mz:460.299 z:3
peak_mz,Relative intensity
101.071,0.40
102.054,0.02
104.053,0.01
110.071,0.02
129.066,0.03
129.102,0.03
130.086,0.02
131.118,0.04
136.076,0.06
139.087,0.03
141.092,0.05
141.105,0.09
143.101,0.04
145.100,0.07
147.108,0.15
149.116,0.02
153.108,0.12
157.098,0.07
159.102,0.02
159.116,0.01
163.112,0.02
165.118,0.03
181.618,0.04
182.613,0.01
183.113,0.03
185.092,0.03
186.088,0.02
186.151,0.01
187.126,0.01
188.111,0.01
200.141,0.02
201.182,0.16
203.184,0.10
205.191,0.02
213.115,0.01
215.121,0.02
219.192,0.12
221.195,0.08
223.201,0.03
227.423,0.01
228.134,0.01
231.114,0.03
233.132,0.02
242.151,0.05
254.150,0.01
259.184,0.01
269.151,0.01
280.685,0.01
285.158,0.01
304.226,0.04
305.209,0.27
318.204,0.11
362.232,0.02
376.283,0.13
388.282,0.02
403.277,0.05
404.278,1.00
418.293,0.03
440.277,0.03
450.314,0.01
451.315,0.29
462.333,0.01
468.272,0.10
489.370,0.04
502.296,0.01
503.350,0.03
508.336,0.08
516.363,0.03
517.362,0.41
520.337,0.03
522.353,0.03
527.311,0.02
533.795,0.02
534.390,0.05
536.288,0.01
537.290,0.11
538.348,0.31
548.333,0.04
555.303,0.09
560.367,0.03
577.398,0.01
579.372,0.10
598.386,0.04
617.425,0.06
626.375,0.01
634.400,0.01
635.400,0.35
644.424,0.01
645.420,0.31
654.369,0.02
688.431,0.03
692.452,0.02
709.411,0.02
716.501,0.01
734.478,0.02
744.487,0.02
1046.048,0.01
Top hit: (itraq8)-VIQVPSK(itraq8)
How sure: secure, 99%
Runners-up: nothing close
Molecular formula: C49[13C]14H111N15[15N]2O16
Calculated mass: 1377.8805 Da
Share of listed intensity explained: 57%
Bonds covered: 6 of 6
Observed mass: 1377.875 Da
Residues whose order the peaks leave open: none
Peak identities: 451.32: y1 +K(itraq8); 538.35: y2 +S; 635.40: y3 +P; 318.20: y3^2; 404.28: b1 +(itraq8)-V; 517.36: b2 +I; 645.42: b3 +Q; 744.49: b4 +V; 520.34: y2-H2O; 376.28: a1; 489.37: a2; 617.43: a3; 157.10: PS-CO internal; 185.09: PS internal; 228.13: QV internal; 242.15: IQ internal; 101.07: imm. Q; 305.21: whole tag

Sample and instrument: Sampled organism(s): Capra hircus. The sample: strain: Anhui white goat; material: ovary; itraq mix: prepubertal and pubertal ovaries. The protease here was trypsin. Instrument used: Q Exactive HF.